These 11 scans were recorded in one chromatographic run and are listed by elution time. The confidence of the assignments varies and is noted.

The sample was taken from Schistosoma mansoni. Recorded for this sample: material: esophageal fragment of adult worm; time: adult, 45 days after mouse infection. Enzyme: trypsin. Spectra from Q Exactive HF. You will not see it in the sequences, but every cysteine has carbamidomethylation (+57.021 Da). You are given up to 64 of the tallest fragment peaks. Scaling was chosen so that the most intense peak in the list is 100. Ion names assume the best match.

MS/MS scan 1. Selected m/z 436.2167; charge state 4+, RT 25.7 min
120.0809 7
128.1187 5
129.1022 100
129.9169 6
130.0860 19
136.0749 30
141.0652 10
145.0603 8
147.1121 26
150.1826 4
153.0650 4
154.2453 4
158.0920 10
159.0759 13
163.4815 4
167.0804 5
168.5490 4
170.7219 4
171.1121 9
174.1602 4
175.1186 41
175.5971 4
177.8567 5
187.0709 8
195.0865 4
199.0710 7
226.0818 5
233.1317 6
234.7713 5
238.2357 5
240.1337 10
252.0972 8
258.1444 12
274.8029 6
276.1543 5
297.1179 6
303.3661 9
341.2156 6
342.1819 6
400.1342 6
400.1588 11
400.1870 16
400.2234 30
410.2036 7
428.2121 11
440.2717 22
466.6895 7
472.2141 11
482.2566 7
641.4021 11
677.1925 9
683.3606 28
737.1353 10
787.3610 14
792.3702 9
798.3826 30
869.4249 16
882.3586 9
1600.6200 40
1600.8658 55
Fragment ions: y1 at 175.1186, y3 at 440.2717, y5 at 683.3606, y5++ at 342.1819, y6 at 798.3826, y7 at 869.4249, b2 at 171.1121, b3 at 258.1444, y1-NH3 at 158.0920, y4-H2O++ at 276.1543, b3-H2O at 240.1337, b5-H2O at 428.2121
Call: LGSTSLENAADNEHKR [0.90]
Intensity explained: 25%

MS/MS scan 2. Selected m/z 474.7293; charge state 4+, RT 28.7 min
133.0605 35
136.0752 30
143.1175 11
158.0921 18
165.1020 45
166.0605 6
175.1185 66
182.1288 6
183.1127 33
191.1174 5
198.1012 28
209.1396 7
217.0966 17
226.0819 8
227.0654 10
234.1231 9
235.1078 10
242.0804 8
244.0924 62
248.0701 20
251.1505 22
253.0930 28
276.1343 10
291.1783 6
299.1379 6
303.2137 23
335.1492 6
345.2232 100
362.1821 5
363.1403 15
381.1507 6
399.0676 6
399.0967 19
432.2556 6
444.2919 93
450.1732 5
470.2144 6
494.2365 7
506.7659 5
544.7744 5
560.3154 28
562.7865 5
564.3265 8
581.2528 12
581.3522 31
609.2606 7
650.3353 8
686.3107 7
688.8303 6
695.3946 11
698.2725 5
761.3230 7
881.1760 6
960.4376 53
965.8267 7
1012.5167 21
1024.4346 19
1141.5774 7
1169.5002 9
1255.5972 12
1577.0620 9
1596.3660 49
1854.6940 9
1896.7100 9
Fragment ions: y1 at 175.1185, y3 at 345.2232, y4 at 444.2919, y5 at 581.3522, y5++ at 291.1783, y6 at 695.3946, y9 at 1012.5167, y9++ at 506.7659, y11 at 1255.5972, y1-NH3 at 158.0921, y5-NH3 at 564.3265, a2 at 235.1078, internal HDQ at 381.1507, internal DQIH at 494.2365
Call: FDQIHDQSTENHVAVR [0.90]
Intensity explained: 34%
Protein match: Protein kinase domain-containing protein (A0A3Q0KTA0)
Location: 332-347
Protein's organism: Schistosoma mansoni

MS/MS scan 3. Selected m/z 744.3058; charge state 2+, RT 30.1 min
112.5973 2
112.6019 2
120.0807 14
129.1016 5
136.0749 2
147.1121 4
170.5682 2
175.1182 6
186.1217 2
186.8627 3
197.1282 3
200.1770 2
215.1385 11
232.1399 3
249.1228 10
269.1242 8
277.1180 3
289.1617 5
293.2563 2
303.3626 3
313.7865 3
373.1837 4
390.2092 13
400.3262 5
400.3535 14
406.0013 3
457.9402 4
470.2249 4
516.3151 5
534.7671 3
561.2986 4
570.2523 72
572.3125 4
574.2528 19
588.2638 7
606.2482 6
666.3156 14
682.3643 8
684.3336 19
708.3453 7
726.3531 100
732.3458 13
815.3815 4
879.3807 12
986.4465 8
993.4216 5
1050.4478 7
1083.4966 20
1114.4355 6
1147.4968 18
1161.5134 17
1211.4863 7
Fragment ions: y1 at 175.1182, y2 at 232.1399, y3 at 289.1617, y4 at 390.2092, y10 at 1114.4355, y11 at 1211.4863, y11++ at 606.2482, b2 at 277.1180, y4-NH3 at 373.1837, y6-CH4SO at 572.3125, y7-CH4SO at 732.3458, y8-CH4SO at 879.3807, y9-CH4SO at 993.4216, y10-CH4SO at 1050.4478, y11-CH4SO at 1147.4968, y11-CH4SO++ at 574.2528, a2 at 249.1228, imm(F) at 120.0807
Call: FEPGNM[Oxidation]CM[Oxidation]VTGGR [0.90]
Intensity explained: 29%

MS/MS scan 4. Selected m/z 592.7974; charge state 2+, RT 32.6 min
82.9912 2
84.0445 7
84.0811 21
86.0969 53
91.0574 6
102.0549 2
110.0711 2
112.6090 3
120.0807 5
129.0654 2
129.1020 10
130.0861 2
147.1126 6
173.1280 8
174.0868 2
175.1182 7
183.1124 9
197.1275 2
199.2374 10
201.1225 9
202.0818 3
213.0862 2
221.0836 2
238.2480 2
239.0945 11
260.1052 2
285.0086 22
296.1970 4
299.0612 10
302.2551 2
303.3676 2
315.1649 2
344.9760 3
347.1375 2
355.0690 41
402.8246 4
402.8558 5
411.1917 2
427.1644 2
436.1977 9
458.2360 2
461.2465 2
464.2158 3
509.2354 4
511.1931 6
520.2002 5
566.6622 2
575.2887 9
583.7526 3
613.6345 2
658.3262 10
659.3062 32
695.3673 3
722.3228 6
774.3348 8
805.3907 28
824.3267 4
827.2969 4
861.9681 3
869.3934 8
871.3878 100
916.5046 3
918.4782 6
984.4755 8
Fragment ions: y1 at 175.1182, y4 at 458.2360, y6 at 659.3062, y7 at 774.3348, y8 at 871.3878, y8++ at 436.1977, y9 at 984.4755, b2 at 201.1225, b2-H2O at 183.1124, b3-H2O at 296.1970, a2 at 173.1280, internal SN-CO at 174.0868, internal SN at 202.0818, internal PD at 213.0862, imm(E-H2O) at 84.0445, imm(L/I) at 86.0969, imm(E) at 102.0549
Call: VTIPDSNGPER [0.99]
Intensity explained: 47%
Protein match: Putative heterogeneous nuclear ribonucleoprotein k (G4VAG9)
Location: 42-52
Protein's organism: Schistosoma mansoni

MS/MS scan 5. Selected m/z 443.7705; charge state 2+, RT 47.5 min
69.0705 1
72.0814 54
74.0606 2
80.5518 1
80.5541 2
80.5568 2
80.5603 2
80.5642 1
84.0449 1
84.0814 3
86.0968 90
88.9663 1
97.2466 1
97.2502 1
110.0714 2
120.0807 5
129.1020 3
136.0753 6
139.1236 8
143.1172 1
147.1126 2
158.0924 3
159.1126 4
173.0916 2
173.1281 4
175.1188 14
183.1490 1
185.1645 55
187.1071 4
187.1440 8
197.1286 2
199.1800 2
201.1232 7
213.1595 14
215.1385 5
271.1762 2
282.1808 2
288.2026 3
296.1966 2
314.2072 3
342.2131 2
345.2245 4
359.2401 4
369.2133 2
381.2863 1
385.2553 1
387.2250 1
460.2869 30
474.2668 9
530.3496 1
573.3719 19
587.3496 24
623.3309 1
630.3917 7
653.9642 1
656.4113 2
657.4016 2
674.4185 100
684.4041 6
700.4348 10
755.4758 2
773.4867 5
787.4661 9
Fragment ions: y1 at 175.1188, y3 at 345.2245, y4 at 474.2668, y5 at 587.3496, y6 at 700.4348, y7 at 787.4661, b2 at 187.1071, y1-NH3 at 158.0924, b3-H2O at 282.1808, a2 at 159.1126, internal SI-CO at 173.1281, internal SI at 201.1232, imm(V) at 72.0814, imm(E-H2O) at 84.0449, imm(L/I) at 86.0968
Call: VSILEAVR [0.99]
Intensity explained: 42%
Protein match: RNA helicase (G4V825)
Location: 372-379
Protein's organism: Schistosoma mansoni
Probable co-eluting peptide: LVTLTALR (2+), giving b2 at 213.1595, y2 at 288.2026, b3 at 314.2072, y3 at 359.2401, y4 at 460.2869, y5 at 573.3719, y6 at 674.4185, y7 at 773.4867

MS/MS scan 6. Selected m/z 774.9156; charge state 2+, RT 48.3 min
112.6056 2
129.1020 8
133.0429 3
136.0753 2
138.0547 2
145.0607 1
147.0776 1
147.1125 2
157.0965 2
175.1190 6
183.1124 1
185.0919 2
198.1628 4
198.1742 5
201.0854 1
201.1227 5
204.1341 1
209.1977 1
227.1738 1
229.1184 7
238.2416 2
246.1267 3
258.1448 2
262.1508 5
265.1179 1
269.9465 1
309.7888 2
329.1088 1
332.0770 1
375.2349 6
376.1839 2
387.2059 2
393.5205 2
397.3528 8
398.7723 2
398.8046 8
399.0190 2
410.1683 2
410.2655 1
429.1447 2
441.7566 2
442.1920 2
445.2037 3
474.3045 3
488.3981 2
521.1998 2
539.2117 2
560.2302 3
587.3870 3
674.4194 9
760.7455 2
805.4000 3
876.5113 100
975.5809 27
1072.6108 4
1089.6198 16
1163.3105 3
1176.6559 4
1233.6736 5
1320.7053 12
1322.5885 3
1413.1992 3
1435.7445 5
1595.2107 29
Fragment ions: y1 at 175.1190, y2 at 262.1508, y3 at 375.2349, y4 at 474.3045, y5 at 587.3870, y6 at 674.4194, y8 at 876.5113, y9 at 975.5809, y10 at 1089.6198, y11 at 1176.6559, y12 at 1233.6736, y13 at 1320.7053, y14 at 1435.7445, b2 at 229.1184, b5-H2O at 442.1920, a2 at 201.1227, internal SG at 145.0607
Call: IDSGSNVTTSLVISR [0.99]
Intensity explained: 60%
Protein match: ethanolamine-phosphate cytidylyltransferase (A0A3Q0KQW9)
Location: 368-382
Protein's organism: Schistosoma mansoni

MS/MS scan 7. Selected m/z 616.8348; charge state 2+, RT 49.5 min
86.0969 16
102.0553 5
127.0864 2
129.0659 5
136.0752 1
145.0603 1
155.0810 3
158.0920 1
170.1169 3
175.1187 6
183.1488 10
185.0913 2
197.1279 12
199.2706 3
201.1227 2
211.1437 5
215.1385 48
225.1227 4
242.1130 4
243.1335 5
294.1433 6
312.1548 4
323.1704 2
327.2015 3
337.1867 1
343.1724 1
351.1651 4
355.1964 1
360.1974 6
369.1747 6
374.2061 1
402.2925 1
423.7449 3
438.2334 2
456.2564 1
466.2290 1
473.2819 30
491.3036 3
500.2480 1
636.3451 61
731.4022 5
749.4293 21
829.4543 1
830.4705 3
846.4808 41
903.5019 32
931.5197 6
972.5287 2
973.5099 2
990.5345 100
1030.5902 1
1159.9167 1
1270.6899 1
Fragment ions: y1 at 175.1187, y3 at 360.1974, y4 at 473.2819, y5 at 636.3451, y6 at 749.4293, y7 at 846.4808, y7++ at 423.7449, y8 at 903.5019, y9 at 990.5345, b2 at 243.1335, y1-NH3 at 158.0920, y3-NH3 at 343.1724, y4-NH3 at 456.2564, y7-NH3 at 829.4543, y9-H2O at 972.5287, y9-NH3 at 973.5099, b2-H2O at 225.1227, b3-H2O at 312.1548, b4-H2O at 369.1747, b5-H2O at 466.2290, a1 at 102.0553, a2 at 215.1385, internal GP-CO at 127.0864, internal SG at 145.0603, internal GP at 155.0810, internal PL-CO at 183.1488, internal IS at 201.1227, internal PL at 211.1437, internal SGP at 242.1130, internal ISGP at 355.1964, internal PLY at 374.2061, imm(L/I) at 86.0969, imm(Y) at 136.0752
Call: EISGPLYLNAR [0.99]
Intensity explained: 87%

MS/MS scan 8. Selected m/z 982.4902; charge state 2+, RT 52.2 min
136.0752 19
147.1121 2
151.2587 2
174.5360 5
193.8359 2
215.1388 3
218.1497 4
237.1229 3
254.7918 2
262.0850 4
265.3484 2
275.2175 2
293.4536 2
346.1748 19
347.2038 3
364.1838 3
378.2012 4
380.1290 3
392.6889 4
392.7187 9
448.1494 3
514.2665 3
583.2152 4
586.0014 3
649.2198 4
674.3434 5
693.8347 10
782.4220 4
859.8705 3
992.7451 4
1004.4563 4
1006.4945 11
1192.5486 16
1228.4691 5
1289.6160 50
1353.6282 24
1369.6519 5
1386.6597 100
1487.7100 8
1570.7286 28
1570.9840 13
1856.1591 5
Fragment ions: y3 at 347.2038, y6 at 674.3434, y9 at 1006.4945, y11 at 1192.5486, y12 at 1289.6160, y13 at 1386.6597, y13++ at 693.8347, y14 at 1487.7100, b3 at 364.1838, b3-H2O at 346.1748, internal IT at 215.1388, internal TYI at 378.2012, imm(Y) at 136.0752
Call: VTYITPPGEGFQPTETAR [0.90]
Intensity explained: 61%
Protein match: N(6)-L-threonylcarbamoyladenine synthase (G4V968)
Location: 31-48
Protein's organism: Schistosoma mansoni

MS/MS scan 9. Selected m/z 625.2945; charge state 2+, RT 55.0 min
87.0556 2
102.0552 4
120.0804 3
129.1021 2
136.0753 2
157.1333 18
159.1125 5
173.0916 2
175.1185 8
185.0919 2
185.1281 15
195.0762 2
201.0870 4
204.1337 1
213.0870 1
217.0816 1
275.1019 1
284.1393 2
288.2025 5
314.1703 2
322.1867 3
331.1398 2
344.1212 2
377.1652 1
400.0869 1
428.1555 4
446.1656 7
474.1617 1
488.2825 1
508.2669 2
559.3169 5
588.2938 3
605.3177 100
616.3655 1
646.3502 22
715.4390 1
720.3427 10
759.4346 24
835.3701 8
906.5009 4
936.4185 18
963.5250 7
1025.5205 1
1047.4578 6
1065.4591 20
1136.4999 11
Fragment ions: y1 at 175.1185, y2 at 322.1867, y3 at 508.2669, y4 at 605.3177, y5 at 720.3427, y6 at 835.3701, y7 at 936.4185, y8 at 1065.4591, y9 at 1136.4999, b2 at 185.1281, b3 at 314.1703, y4-NH3 at 588.2938, y8-H2O at 1047.4578, a2 at 157.1333, internal AE-CO at 173.0916, internal DP-CO at 185.0919, internal AE at 201.0870, internal DP at 213.0870, internal TD at 217.0816, internal PW at 284.1393, imm(E) at 102.0552, imm(F) at 120.0804
Call: LAETDDPWFR [0.99]
Intensity explained: 70%
Protein match: NADH dehydrogenase [ubiquinone] iron-sulfur protein 4, mitochondrial (A0A3Q0KCV2)
Location: 9-18
Protein's organism: Schistosoma mansoni
Probable co-eluting peptide: DGNGFISAAELR (2+), giving y2 at 288.2025, b4 at 344.1212, y4 at 488.2825, y5 at 559.3169, y6 at 646.3502, y7 at 759.4346, y8 at 906.5009, y9 at 963.5250

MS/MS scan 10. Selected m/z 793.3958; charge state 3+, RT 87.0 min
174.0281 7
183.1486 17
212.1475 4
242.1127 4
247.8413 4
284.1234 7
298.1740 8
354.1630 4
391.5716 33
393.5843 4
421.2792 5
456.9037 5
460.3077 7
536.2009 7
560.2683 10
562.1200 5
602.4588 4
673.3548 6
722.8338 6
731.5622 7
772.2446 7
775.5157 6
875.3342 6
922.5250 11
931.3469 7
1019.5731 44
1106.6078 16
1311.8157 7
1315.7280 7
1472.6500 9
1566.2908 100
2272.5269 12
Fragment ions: y4 at 460.3077, y8 at 922.5250, y9 at 1019.5731, y10 at 1106.6078, b8-H2O at 931.3469, internal SPG at 242.1127, internal PGE at 284.1234, internal PLS at 298.1740, internal PGEYL at 560.2683, internal PGEYLI at 673.3548
Call: SDGYDFTYLPLSPGEYLISIK [0.60]

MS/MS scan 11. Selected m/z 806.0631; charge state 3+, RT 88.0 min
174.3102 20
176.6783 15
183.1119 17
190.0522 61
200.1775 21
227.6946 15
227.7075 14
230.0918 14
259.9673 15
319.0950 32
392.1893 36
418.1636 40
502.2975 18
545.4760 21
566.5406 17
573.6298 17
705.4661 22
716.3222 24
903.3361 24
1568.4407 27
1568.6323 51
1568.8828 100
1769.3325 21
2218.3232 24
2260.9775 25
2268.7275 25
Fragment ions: y4 at 502.2975, b1 at 190.0522, b2 at 319.0950, b3 at 418.1636
Call: [Acetyl]-M[Oxidation]EVITIPALSDNYM[Oxidation]YVVIDR [0.60]